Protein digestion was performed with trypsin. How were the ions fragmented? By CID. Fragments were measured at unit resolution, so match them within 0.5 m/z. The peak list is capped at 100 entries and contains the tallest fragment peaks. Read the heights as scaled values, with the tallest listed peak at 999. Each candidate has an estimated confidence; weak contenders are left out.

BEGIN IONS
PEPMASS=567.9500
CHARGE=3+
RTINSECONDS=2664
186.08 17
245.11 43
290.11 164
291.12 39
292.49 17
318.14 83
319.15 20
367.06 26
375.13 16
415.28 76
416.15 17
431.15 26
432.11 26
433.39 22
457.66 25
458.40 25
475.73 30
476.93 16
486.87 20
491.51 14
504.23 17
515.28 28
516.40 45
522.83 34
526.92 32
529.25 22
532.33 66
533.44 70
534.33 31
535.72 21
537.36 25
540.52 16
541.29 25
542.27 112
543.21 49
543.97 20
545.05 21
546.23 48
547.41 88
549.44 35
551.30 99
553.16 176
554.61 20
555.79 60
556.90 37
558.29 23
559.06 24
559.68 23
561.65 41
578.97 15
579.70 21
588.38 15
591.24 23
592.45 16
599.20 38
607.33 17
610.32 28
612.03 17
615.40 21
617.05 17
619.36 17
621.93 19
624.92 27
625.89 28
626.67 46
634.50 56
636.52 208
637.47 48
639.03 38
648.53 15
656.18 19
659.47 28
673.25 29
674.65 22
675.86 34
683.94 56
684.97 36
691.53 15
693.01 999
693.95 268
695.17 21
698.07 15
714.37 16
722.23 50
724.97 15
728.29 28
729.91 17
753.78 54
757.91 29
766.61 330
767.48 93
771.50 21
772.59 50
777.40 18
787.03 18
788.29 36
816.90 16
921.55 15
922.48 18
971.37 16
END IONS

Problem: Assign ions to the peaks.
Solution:
y6+	591.24
y7+ +H	728.29
y11++	636.52
y12++ +I	693.01
y13++ +F	766.61
b2+ +[Carbamidomethyl]-IF	318.14
b3+ +I	431.15
b5+ +NN	659.47
b6+ +E	788.29
b8-H2O++	547.41
a2+	290.11

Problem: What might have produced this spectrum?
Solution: [Carbamidomethyl]-IFINNEWHNSVSGK
Confidence: high, 85%
Other possibilities: anything else, very low, 15%

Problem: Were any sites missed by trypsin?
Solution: Zero missed sites.

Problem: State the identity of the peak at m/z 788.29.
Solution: The m/z 788.29 peak is b6+, meaning the first 6 residues (IFINNE), charge 1+.